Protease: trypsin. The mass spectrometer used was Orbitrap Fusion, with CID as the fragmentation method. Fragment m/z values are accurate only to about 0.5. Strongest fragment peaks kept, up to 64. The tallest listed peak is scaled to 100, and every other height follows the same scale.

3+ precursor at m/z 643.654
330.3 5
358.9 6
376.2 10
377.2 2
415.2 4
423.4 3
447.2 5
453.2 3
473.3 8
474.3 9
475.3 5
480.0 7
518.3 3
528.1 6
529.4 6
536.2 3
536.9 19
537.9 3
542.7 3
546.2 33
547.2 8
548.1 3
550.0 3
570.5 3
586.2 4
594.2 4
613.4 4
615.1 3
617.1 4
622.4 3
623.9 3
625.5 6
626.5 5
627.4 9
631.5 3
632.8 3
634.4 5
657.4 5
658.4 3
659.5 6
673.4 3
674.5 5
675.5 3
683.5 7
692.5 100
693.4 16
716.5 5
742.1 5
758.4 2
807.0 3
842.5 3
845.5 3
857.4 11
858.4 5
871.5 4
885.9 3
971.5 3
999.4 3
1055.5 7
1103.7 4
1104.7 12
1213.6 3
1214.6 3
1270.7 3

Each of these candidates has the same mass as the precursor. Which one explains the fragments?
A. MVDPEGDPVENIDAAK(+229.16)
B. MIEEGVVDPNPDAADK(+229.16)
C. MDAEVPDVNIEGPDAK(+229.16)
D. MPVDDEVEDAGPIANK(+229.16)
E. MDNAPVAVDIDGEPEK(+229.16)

C
Matched fragment ions of the b and y series: 3 for A, 9 for B, 19 for C, 3 for D and 2 for E.

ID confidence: 0.99
Fragment annotation:
692.5 y11++
546.2 b5
536.9 y8++
857.4 b8
376.2 y1
547.2 b5 13C
659.5 y4
716.5 y5
858.4 b8 13C
1213.6 b11
971.5 b9
1270.7 b12
845.5 y6
1214.6 b11 13C
542.7 b10++
377.2 y1 13C
758.4 b7